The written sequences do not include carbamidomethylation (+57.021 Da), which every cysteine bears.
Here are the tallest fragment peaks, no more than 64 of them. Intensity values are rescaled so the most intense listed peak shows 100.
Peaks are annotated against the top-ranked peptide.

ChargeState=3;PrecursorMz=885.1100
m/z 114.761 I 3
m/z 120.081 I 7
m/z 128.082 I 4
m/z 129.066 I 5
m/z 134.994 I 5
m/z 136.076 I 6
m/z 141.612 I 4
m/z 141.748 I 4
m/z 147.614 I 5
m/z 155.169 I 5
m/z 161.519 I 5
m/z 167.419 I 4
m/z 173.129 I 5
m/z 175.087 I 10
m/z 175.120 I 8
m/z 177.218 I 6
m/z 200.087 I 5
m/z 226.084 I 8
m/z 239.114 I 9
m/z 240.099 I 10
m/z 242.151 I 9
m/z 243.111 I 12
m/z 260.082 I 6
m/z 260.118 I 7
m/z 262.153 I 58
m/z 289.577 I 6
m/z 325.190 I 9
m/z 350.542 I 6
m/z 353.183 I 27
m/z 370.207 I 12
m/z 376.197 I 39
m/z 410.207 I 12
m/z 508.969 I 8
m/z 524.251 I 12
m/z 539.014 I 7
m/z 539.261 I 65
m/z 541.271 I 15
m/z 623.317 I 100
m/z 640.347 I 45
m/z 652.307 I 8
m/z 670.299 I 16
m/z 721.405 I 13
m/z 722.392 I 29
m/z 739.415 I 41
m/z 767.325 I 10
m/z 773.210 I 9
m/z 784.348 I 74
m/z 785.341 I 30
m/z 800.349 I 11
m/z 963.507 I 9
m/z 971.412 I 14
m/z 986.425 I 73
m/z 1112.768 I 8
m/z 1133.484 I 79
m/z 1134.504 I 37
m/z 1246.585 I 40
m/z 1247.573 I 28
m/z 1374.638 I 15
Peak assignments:
175.120 y1
262.153 y2
376.197 y3
539.261 y4
670.299 y5
784.348 y6
986.425 y7
1133.484 y8
1246.585 y9
1374.638 y10
370.207 b3
640.347 b6
739.415 b7
767.325 y6-NH3
239.114 b2-H2O
240.099 b2-NH3
353.183 b3-NH3
410.207 b4-NH3
524.251 b5-NH3
623.317 b6-NH3
721.405 b7-H2O
722.392 b7-NH3
963.507 b9-H2O
242.151 internal QI
243.111 internal NQ
120.081 imm F
136.076 imm Y
Potential peptides: {"QQIGNVVNQANLQLFW[Oxidation]NMYNSR": "probable", "QQIGNVVNQANLQLFWNM[Oxidation]YNSR": "unlikely"}
PTMs: oxidation on W16 | Molecular formula: C116H177N35O35S | Monoisotopic mass: 2652.2867 Da | Precursor mass error: +8.1 ppm | Cleavages seen: 13 of 21 | Protein's organism: Homo sapiens | Measured neutral mass: 2652.308 Da | Order not fixed by the main ion series: Q1-I3, G4-V6, N8-L12

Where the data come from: This sample is of Homo sapiens origin. enzyme=trypsin. Precursor fragmentation: HCD.